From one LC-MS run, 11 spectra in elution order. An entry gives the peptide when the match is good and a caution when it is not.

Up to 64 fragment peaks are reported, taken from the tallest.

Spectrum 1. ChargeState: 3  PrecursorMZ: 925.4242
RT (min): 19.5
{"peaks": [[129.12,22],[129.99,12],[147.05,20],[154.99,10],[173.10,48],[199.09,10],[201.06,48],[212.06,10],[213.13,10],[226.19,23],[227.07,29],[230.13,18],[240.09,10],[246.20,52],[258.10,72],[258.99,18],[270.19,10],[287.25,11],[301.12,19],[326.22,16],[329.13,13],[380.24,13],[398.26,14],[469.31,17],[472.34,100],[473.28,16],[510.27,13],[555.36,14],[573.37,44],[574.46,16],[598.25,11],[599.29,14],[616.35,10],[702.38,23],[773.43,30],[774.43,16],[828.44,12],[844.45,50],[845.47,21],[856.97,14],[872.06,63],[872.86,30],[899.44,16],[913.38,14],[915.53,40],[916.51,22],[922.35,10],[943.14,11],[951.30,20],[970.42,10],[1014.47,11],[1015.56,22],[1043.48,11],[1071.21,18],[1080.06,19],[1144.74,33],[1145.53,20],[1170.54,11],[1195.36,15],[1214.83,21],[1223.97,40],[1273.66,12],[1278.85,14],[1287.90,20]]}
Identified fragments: y(1) at 147.05 | y(2) at 246.20 | y(4) at 472.34 | y(5) at 573.37 | y(5)^2 at 287.25 | y(6) at 702.38 | y(7) at 773.43 | y(8) at 844.45 | y(9) at 915.53 | y(10) at 1043.48 | y(12) at 1273.66 | y(16)^2 at 872.06 | y(18)^2 at 951.30 | y(19)^2 at 1015.56 | y(20)^2 at 1080.06 | y(22)^2 at 1195.36 | y(23)^2 at 1223.97 | y(25)^2 at 1287.90 | b(2) at 201.06 | b(3) at 258.10 | b(4) at 329.13 | b(7) at 616.35 | y(1)-H2O at 129.12 | y(5)-H2O at 555.36 | y(20)-H2O^2 at 1071.21 | b(3)-H2O at 240.09 | b(6)-H2O at 469.31 | b(7)-H2O at 598.25 | b(10)-H2O at 913.38 | b(11)-H2O at 1014.47 | a(2) at 173.10 | a(3) at 230.13 | y(17)^2 or b(18)-NH3^2 at 922.35 | y(21)^2 or y(11) at 1144.74 | y(4) iso1 at 473.28 | y(5) iso1 at 574.46 | y(7) iso1 at 774.43 | y(8) iso1 at 845.47 | y(9) iso1 at 916.51
Call: AEGAGTEEEGTPKEN[+0.9840]ETQAAAETPEVK (confidence 0.90)
Intensity explained: 74%; Observed mass: 2773.251 Da

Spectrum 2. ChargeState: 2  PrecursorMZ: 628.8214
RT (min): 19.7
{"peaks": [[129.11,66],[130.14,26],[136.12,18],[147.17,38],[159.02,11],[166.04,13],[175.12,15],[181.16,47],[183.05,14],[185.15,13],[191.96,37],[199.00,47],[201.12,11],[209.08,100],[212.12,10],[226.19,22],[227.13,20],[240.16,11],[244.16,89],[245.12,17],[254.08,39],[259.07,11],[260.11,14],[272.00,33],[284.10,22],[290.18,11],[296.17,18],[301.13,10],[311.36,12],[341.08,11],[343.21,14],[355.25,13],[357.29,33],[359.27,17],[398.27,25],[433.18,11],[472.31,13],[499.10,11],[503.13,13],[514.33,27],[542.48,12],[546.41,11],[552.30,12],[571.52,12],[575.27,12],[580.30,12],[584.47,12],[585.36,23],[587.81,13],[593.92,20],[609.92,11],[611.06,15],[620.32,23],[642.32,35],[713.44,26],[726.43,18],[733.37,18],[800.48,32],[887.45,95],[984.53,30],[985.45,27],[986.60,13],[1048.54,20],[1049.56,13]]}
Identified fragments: y(1) at 147.17 | y(2) at 244.16 | y(3) at 357.29 | y(4) at 472.31 | y(10) at 1048.54 | b(2) at 209.08 | b(3) at 296.17 | y(1)-H2O at 129.11 | y(2)-H2O at 226.19 | a(2) at 181.16 | y(10) iso1 at 1049.56
Call: AHSSM[+15.9949]VGVN[+0.9840]LPK (confidence 0.85)
Intensity explained: 31%; Observed mass: 1255.628 Da

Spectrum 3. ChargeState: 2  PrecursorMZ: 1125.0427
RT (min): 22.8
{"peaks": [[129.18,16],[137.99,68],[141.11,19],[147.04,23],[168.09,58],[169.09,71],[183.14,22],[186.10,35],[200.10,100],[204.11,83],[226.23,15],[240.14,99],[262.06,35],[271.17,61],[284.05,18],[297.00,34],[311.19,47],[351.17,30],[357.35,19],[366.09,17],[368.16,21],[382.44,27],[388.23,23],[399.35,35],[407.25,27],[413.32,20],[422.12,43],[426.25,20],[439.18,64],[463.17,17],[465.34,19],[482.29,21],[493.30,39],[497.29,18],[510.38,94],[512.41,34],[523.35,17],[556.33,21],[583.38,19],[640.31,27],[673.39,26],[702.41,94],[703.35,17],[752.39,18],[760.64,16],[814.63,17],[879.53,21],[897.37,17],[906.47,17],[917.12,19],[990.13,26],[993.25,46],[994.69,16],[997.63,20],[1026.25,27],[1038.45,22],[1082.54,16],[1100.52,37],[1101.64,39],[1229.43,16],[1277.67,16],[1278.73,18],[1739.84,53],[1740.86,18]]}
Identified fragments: y(1) at 147.04 | y(2) at 262.06 | y(4) at 463.17 | y(7) at 702.41 | y(11) at 1100.52 | y(17) at 1739.84 | y(20)^2 at 990.13 | b(2) at 200.10 | b(3) at 271.17 | b(4) at 368.16 | b(5) at 439.18 | b(6) at 510.38 | b(21)^2 at 994.69 | y(1)-H2O at 129.18 | y(11)-H2O at 1082.54 | b(2)-NH3 at 183.14 | b(4)-NH3 at 351.17 | b(5)-NH3 at 422.12 | b(6)-NH3 at 493.30 | a(6) at 482.29 | y(7) iso1 at 703.35 | y(17) iso1 at 1740.86
Call: AQAPAAPADEVKPAETPAANSDQ (confidence 0.90)
Intensity explained: 41%; Observed mass: 2248.071 Da

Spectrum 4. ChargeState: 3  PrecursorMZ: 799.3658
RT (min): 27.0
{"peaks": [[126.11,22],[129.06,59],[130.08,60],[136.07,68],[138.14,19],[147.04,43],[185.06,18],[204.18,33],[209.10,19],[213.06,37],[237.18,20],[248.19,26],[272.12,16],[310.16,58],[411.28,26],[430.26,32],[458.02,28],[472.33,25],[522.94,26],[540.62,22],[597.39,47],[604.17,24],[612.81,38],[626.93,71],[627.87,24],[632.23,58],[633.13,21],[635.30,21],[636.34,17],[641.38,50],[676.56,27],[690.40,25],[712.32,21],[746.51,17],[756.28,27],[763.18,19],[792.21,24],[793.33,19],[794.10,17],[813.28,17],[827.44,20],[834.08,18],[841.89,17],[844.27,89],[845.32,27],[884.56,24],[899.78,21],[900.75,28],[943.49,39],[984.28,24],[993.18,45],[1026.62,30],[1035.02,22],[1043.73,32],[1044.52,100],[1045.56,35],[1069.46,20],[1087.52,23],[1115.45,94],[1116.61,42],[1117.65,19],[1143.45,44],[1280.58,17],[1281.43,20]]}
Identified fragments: y(1) at 147.04 | y(2) at 310.16 | y(3) at 411.28 | y(5) at 597.39 | y(6) at 712.32 | y(7) at 813.28 | y(8) at 884.56 | y(10) at 1143.45 | y(11) at 1280.58 | y(15)^2 at 834.08 | b(2) at 272.12 | b(5) at 632.23 | b(7) at 844.27 | b(8) at 943.49 | b(10) at 1115.45 | b(11)^2 at 626.93 | b(13)^2 at 756.28 | b(14)^2 at 792.21 | b(16)^2 at 899.78 | b(18)^2 at 993.18 | b(19)^2 at 1043.73 | a(5) at 604.17 | a(1) or y(1)-H2O at 129.06 | b(4) or b(8)^2 at 472.33 | b(9)^2 or y(9)^2 at 522.94 | y(12)^2 or b(12)^2 at 676.56 | y(9) or b(9) at 1044.52 | imm(Y) at 136.07 | b(5) iso1 at 633.13 | b(7) iso1 at 845.32 | b(10) iso1 at 1116.61
Call: RDSIC[+57.0215]PDVTAHVC[+57.0215]ATN[+0.9840]GETYK via the M+1 peak (confidence 0.90)
Intensity explained: 60%; Observed mass: 2395.076 Da (M+1 peak)

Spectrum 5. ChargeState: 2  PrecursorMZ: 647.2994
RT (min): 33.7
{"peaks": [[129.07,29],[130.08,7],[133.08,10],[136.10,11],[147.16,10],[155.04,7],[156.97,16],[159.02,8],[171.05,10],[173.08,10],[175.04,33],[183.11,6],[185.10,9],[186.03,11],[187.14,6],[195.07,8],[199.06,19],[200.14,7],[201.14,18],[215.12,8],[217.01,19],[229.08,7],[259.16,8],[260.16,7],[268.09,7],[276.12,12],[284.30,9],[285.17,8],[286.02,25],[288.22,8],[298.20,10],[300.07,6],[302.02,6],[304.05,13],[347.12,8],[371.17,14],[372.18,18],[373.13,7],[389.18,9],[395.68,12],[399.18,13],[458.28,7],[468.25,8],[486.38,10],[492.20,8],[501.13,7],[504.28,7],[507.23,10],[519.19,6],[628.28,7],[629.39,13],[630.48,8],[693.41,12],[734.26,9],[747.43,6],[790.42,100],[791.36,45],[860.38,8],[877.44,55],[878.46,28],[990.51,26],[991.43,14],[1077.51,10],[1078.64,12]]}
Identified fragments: y(1) at 175.04 | y(3) at 347.12 | y(4) at 507.23 | y(5) at 693.41 | y(6) at 790.42 | y(6)^2 at 395.68 | y(7) at 877.44 | y(8) at 990.51 | y(9) at 1077.51 | b(2) at 217.01 | b(3) at 304.05 | b(5) at 504.28 | y(1)-H2O at 156.97 | y(2)-NH3 at 259.16 | y(7)-NH3 at 860.38 | b(2)-H2O at 199.06 | b(3)-H2O at 286.02 | b(4)-H2O at 399.18 | a(4) at 389.18 | y(2) or a(3) at 276.12 | imm(W) at 159.02 | y(6) iso1 at 791.36 | y(7) iso1 at 878.46 | y(8) iso1 at 991.43
Call: TN[+0.9840]SLSPWC[+57.0215]ATR (confidence 0.95)
Intensity explained: 58%; Observed mass: 1292.584 Da

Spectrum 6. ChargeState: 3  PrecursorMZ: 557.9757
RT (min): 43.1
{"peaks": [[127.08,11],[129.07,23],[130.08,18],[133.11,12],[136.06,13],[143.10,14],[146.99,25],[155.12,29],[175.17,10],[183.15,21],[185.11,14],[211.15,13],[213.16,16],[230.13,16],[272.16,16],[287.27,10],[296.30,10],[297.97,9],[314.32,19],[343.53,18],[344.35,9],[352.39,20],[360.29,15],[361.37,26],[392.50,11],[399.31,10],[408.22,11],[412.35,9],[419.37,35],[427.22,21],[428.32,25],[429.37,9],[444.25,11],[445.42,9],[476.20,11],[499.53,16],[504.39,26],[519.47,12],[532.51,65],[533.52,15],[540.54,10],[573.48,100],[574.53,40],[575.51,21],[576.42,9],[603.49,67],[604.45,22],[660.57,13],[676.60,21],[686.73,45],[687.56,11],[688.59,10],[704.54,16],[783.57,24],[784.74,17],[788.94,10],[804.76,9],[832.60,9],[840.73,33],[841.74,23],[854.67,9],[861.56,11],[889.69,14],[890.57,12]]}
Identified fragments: y(3) at 361.37 | y(5) at 573.48 | y(6) at 686.73 | y(7) at 783.57 | y(7)^2 at 392.50 | y(8) at 840.73 | b(3) at 419.37 | b(4) at 532.51 | b(5) at 603.49 | b(6) at 704.54 | b(7) at 832.60 | b(8) at 889.69 | b(4) iso1 at 533.52 | y(5) iso1 at 574.53 | b(5) iso1 at 604.45 | y(6) iso1 at 687.56 | y(8) iso1 at 841.74
Call: RDFIATQGPLPN[+0.9840]TLK (confidence 0.98)
Intensity explained: 45%; Observed mass: 1670.905 Da

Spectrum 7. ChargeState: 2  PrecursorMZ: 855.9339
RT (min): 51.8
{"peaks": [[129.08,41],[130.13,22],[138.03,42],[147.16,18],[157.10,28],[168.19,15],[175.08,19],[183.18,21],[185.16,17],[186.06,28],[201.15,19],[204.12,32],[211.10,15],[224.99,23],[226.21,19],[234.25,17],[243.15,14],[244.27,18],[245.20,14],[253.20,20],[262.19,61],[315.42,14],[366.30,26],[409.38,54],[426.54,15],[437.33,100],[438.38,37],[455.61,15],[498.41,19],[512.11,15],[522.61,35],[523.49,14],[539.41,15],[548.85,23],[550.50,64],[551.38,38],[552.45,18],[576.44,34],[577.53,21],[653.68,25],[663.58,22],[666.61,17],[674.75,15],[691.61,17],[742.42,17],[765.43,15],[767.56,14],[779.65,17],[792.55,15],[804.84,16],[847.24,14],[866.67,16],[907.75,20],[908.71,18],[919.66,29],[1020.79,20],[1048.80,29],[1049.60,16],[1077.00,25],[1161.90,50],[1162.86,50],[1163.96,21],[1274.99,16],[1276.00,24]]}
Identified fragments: y(1) at 147.16 | y(2) at 262.19 | y(5) at 576.44 | y(6) at 691.61 | y(7) at 804.84 | y(8) at 919.66 | y(9) at 1048.80 | y(10) at 1161.90 | y(11) at 1274.99 | b(2) at 185.16 | b(4) at 437.33 | b(5) at 550.50 | b(6) at 663.58 | b(7) at 792.55 | b(8) at 907.75 | b(9) at 1020.79 | y(2)-H2O at 244.27 | a(4) at 409.38 | precursor-H2O^2 at 847.24 | b(4) iso1 at 438.38
Call: AIN[+0.9840]HILEDLDTNVDK (confidence 0.95)
Intensity explained: 41%; Observed mass: 1709.853 Da

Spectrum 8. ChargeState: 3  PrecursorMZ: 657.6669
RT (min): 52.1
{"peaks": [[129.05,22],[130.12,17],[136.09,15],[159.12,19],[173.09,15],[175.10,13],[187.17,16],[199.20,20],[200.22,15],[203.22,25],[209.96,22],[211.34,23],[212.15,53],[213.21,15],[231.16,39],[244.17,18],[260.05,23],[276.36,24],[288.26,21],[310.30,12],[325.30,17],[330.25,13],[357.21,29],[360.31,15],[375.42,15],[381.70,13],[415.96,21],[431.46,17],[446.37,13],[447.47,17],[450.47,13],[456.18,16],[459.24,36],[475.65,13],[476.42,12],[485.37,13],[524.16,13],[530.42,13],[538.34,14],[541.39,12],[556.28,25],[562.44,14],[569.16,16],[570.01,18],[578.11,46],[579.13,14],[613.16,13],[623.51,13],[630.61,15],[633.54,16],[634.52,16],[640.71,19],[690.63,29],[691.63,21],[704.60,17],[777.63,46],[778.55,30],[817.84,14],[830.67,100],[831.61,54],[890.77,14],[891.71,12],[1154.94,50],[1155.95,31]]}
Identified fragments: y(4) at 475.65 | y(7) at 830.67 | y(7)^2 at 415.96 | y(10) at 1154.94 | y(10)^2 at 578.11 | b(2) at 173.09 | b(3) at 288.26 | b(4) at 375.42 | b(7) at 704.60 | b(4)-H2O at 357.21 | y(15)^3 or b(11)-H2O^2 at 562.44 | y(7) iso1 at 831.61 | y(10) iso1 at 1155.95
Call: N[+0.9840]GDSVMVLPNIPEEEAKK (confidence 0.60)
Observed mass: 1969.979 Da

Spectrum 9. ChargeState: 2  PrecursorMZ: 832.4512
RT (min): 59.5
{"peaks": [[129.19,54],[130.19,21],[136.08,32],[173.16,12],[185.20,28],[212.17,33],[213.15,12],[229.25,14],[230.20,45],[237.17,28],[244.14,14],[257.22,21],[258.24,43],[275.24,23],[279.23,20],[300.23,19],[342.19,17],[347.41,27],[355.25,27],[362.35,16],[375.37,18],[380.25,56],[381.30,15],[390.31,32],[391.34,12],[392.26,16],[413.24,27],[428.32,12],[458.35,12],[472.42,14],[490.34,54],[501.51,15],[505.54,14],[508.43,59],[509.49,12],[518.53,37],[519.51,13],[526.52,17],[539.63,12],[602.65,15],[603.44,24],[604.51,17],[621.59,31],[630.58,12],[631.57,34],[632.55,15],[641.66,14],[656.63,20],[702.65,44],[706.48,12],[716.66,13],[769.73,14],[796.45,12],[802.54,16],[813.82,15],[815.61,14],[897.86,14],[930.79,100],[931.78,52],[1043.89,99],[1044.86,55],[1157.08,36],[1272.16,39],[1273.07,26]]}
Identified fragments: y(2) at 275.24 | y(3) at 390.31 | y(4) at 518.53 | y(5) at 631.57 | y(6) at 702.65 | y(8) at 930.79 | y(9) at 1043.89 | y(10) at 1157.08 | y(11) at 1272.16 | b(2) at 129.19 | b(3) at 230.20 | b(5) at 508.43 | b(6) at 621.59 | y(4)-NH3 at 501.51 | b(4)-H2O at 375.37 | b(5)-H2O at 490.34 | b(6)-H2O at 603.44 | b(7)-H2O at 716.66 | b(8)-H2O at 815.61 | imm(Y) at 136.08 | b(5) iso1 at 509.49 | y(4) iso1 at 519.51 | y(5) iso1 at 632.55 | y(8) iso1 at 931.78 | y(9) iso1 at 1044.86 | y(11) iso1 at 1273.07
Call: GATYN[+0.9840]IIVEALKDQK (confidence 0.99)
Intensity explained: 58%; Observed mass: 1662.888 Da

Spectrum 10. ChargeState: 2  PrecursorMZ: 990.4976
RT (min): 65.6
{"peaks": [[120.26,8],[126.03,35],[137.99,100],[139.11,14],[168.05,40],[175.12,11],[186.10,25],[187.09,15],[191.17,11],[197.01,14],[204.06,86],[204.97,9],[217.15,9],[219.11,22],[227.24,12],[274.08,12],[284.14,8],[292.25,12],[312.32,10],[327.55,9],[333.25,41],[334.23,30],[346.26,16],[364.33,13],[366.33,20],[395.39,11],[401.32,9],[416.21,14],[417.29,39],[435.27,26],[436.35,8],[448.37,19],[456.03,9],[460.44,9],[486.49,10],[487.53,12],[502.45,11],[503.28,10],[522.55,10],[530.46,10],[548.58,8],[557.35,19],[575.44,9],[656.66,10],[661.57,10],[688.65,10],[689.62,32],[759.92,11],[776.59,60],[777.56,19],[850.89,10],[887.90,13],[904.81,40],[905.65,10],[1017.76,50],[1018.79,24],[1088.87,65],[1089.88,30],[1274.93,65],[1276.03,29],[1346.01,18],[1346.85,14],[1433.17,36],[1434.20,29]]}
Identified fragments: y(1) at 175.12 | y(3) at 333.25 | y(4) at 448.37 | y(7) at 689.62 | y(8) at 776.59 | y(9) at 904.81 | y(10) at 1017.76 | y(11) at 1088.87 | y(12) at 1274.93 | y(13) at 1346.01 | y(14) at 1433.17 | b(2) at 219.11 | b(4) at 435.27 | b(5) at 548.58 | b(4)-H2O at 417.29 | b(5)-H2O at 530.46 | b(7)-H2O at 688.65 | a(2) at 191.17 | imm(F) at 120.26 | b(4) iso1 at 436.35 | y(8) iso1 at 777.56 | y(9) iso1 at 905.65 | y(10) iso1 at 1018.79 | y(11) iso1 at 1089.88 | y(12) iso1 at 1276.03 | y(13) iso1 at 1346.85 | y(14) iso1 at 1434.20
Call: AFN[+0.9840]TISAWALQSGALDASR (confidence 0.99)
Intensity explained: 52%; Observed mass: 1978.981 Da

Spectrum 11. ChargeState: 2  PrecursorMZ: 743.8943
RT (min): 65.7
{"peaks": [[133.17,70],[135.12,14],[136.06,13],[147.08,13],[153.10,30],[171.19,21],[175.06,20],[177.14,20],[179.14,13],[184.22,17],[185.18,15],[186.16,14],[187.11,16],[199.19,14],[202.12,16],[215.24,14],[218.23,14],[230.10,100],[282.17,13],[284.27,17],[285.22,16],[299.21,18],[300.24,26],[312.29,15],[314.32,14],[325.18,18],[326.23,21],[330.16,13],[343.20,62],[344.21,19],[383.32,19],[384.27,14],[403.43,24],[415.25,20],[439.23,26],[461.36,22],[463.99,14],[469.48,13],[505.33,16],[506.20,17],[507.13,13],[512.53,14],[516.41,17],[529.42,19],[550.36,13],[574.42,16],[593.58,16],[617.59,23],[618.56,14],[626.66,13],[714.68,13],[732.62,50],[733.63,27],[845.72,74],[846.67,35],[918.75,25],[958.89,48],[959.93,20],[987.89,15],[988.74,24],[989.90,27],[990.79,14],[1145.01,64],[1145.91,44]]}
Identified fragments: y(1) at 147.08 | y(2) at 218.23 | y(4) at 403.43 | y(5) at 516.41 | y(6) at 617.59 | y(7) at 732.62 | y(8) at 845.72 | y(9) at 958.89 | y(11) at 1145.01 | b(2) at 230.10 | b(3) at 343.20 | b(5) at 529.42 | b(3)-NH3 at 326.23 | b(4)-NH3 at 383.32 | b(5)-NH3 at 512.53 | y(7) iso1 at 733.63 | y(8) iso1 at 846.67 | y(9) iso1 at 959.93 | y(11) iso1 at 1145.91
Call: NN[+0.9840]LGELIN[+0.9840]TLNAAK (confidence 0.85) / N[+0.9840]NLGELIN[+0.9840]TLNAAK (confidence 0.15)
Intensity explained: 46%; Observed mass: 1485.774 Da

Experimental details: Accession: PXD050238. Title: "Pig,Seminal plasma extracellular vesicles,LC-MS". The analysed material came from Sus scrofa domesticus. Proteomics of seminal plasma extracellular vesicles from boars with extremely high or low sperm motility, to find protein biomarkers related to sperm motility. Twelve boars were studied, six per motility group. Experimental condition: strain: Yorkshire; material: seminal plasma extracellular vesicles; extract: ultracentrifugation-isolated vesicles, urea lysis, FASP trypsin digest. The digest was prepared with trypsin. Tandem mass spectra were obtained on Orbitrap Fusion by means of HCD fragmentation. The fragment scans are low resolution (about ±0.5 m/z).